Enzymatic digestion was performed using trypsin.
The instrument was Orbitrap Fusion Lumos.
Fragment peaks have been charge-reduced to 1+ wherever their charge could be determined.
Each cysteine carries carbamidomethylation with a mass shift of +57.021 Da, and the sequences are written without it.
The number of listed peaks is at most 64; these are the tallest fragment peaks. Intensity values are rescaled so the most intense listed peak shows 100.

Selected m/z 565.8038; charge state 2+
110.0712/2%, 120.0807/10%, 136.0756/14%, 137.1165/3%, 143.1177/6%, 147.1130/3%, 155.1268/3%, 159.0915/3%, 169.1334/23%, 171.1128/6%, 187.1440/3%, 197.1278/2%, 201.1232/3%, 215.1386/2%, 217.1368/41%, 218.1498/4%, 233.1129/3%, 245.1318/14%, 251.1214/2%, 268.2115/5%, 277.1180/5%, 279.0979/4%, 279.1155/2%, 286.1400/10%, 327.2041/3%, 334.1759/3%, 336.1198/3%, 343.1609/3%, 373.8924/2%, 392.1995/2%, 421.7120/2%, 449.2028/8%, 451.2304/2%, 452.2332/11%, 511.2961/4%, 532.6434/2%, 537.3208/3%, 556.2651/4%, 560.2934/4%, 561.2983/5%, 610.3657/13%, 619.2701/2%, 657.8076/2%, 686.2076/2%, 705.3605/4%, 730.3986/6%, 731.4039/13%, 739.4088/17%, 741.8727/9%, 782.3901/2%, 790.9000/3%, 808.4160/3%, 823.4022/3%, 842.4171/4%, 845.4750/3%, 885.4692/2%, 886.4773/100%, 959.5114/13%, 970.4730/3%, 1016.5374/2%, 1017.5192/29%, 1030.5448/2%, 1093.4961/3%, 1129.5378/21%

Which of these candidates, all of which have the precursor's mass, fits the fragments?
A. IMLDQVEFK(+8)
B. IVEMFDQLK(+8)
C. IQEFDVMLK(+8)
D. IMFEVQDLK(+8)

The answer is D. Matched fragment ions of the b and y series: 4 for A, 4 for B, 3 for C and 9 for D.

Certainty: confident, 99%
Ions assigned:
- immonium F, 120.0807
- y1-H2O, 137.1165
- y1, 155.1268
- a2, 217.1368
- b2, 245.1318
- internal MF-CO, 251.1214
- y2, 268.2115
- internal FE, 277.1180
- internal MF, 279.1155
- internal VQD, 343.1609
- b3, 392.1995
- y4, 511.2961
- y5, 610.3657
- y6, 739.4088
- y7, 886.4773
- y8, 1017.5192